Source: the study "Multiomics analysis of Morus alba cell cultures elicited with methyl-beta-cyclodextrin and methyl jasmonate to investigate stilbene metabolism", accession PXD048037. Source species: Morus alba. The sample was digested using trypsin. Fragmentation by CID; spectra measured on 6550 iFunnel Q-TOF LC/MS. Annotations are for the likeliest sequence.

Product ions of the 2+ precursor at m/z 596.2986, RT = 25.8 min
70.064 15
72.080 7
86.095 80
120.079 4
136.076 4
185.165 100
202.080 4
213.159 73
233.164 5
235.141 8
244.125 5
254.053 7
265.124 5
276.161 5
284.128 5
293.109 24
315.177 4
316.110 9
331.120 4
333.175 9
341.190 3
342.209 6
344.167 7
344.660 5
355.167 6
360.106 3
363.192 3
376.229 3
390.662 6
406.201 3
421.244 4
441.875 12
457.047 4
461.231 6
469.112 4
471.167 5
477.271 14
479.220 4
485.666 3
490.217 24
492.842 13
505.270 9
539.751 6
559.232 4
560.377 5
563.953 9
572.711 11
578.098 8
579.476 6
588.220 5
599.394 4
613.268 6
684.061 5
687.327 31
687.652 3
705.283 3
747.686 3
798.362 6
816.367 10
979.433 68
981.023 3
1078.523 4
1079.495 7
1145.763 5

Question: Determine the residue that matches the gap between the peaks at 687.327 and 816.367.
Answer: Taking the difference yields 129.040, in agreement with glutamate (E), residue mass 129.043.

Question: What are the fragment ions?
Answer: 333.175 = y3; 461.231 = y4; 687.327 = y6; 344.167 = y6(2+); 816.367 = y7; 979.433 = y8; 490.217 = y8(2+); 539.751 = y9(2+); 213.159 = b2; 505.270 = b4; 798.362 = y7-18; 185.165 = a2; 477.271 = a4; 293.109 = YE internal; 70.064 = immonium P; 72.080 = immonium V; 86.095 = immonium L/I; 136.076 = immonium Y

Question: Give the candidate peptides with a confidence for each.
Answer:
* LVYEPEQGEK 99%

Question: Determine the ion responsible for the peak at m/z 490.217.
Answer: The peak at m/z 490.217 is the ion y8(2+), which here means the last 8 residues (YEPEQGEK), charge 2+.

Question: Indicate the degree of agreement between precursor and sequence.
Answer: The error is +0.6 ppm relative to the theoretical m/z of 596.2982.